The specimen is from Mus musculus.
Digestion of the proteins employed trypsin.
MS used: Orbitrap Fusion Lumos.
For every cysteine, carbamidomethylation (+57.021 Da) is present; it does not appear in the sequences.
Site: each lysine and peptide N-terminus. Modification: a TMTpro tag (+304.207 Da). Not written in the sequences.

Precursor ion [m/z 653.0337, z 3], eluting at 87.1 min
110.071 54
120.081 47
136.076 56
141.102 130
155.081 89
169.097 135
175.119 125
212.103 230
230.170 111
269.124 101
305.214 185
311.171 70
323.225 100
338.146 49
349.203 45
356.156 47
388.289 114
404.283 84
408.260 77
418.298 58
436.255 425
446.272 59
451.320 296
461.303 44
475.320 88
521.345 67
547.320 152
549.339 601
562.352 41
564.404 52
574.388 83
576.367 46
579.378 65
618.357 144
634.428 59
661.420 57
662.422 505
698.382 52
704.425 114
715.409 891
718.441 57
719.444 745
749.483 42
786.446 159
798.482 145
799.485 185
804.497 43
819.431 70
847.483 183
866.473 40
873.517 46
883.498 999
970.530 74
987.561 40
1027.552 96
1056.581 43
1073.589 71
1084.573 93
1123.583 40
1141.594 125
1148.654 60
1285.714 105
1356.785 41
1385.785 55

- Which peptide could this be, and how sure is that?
  MLLGPGGGSPAPATSLAR
Estimated probability: 0.99

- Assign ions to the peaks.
  141.102: int PA-CO
155.081: int GP
169.097: int PA
175.119: y1
212.103: int GPG
269.124: int GPGG
305.214: intact tag
349.203: y7-H2O++
356.156: int PGGGS
408.260: a1
436.255: b1
446.272: y4
521.345: a2
547.320: y5
549.339: b2
618.357: y6
634.428: a3
662.422: b3
698.382: y7-NH3
715.409: y7
719.444: b4
786.446: y8
798.482: b5-H2O
866.473: y9-NH3
873.517: b6
883.498: y9
970.530: y10
987.561: b8
1027.552: y11
1056.581: b9-H2O
1084.573: y12
1123.583: y13-H2O
1141.594: y13